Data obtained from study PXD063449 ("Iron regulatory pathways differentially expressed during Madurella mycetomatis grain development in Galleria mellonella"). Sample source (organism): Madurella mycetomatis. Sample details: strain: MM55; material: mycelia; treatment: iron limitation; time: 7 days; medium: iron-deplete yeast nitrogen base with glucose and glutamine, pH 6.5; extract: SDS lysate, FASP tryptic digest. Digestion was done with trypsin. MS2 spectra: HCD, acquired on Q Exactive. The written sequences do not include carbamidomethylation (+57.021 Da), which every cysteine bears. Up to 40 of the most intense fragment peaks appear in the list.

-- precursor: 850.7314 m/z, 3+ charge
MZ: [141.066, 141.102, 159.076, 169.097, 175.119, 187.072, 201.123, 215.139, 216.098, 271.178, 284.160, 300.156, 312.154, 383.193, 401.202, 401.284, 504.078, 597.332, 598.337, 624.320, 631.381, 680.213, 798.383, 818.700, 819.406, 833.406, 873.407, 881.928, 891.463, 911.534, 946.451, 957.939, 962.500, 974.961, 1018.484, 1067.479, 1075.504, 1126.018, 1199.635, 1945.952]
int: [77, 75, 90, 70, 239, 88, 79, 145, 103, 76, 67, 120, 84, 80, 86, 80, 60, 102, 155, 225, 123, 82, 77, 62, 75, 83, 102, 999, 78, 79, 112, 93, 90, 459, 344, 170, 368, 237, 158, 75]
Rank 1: ADLTNSGEPAMTDREAMETELIR
Confidence: 99%
Mods: none
Chemical formula: C103H172N30O41S2
Matched intensity: 75%
Protein match: dynamin GTPase (MMYC01_202811, A0A175W8B4)
Position in protein: 695-717
Organism: Madurella mycetomatis
Precursor neutral mass: 2549.172 Da
Ions assigned: y1 at 175.119, y3 at 401.284, y5 at 631.381, y7 at 891.463, y8 at 962.500, y10²⁺ at 624.320, y14²⁺ at 833.406, y15²⁺ at 881.928, y16²⁺ at 946.451, y17²⁺ at 974.961, y18²⁺ at 1018.484, y19²⁺ at 1075.504, y20²⁺ at 1126.018, b2 at 187.072, b3 at 300.156, b4 at 401.202, y2-NH3 at 271.178, y15-NH3²⁺ at 873.407, b4-H2O at 383.193, a2 at 159.076, internal PA-CO at 141.102, internal PA at 169.097, internal LT at 215.139, internal TN at 216.098